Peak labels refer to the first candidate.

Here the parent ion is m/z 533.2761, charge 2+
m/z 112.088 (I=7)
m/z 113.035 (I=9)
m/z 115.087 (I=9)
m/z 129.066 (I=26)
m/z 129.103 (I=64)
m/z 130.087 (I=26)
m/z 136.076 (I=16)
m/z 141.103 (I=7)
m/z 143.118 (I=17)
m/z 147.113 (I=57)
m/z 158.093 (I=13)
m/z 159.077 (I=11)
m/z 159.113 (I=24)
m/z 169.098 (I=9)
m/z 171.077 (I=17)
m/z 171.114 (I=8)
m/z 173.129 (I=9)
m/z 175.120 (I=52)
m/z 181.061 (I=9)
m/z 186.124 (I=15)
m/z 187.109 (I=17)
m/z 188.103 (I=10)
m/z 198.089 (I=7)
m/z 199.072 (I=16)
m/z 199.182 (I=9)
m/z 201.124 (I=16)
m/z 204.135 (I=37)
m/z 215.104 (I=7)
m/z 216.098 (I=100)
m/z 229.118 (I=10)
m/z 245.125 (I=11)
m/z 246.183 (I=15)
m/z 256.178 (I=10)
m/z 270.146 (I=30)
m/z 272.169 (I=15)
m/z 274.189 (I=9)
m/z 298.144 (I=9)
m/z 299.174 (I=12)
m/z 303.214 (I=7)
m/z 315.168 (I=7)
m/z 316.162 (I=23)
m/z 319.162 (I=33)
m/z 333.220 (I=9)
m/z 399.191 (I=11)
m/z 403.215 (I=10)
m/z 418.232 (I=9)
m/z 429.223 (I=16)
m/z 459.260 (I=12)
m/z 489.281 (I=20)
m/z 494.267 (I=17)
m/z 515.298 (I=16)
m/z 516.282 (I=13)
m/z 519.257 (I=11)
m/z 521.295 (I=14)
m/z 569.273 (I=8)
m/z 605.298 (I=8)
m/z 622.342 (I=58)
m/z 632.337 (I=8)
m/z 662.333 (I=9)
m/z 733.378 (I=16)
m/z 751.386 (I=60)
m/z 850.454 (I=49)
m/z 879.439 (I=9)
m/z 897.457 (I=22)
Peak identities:
ion	m/z
b2	216.098
y1-H2O	129.103
y7	751.386
y6	622.342
y1	147.113
y8	850.454
y1-NH3	130.087
b2-NH3	199.072
y7-H2O	733.378
y2	246.183
y5	521.295
a2	188.103
b3-NH3	298.144
b2-H2O	198.089
b3	315.168
Top hit: TNVETSTSVK
Match probability: 99%
Modified residues: none
Molecular formula: C43H76N12O19
Calculated monoisotopic mass: 1064.5350 Da
Precursor mass error: +2.5 ppm
Share of listed intensity explained: 42%
Cleavages seen: 6 of 9
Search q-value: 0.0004

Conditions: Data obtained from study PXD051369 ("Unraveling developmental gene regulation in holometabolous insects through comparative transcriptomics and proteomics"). Organism: Bombyx mori. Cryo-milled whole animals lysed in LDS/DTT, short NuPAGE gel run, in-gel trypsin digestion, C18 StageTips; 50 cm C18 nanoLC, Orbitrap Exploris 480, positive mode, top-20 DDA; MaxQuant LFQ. Experimental condition: material: whole animal; time: pupa, day 3 post-pupation; stage: pupa. Protease: trypsin. Measured on Orbitrap Exploris 480 (HCD).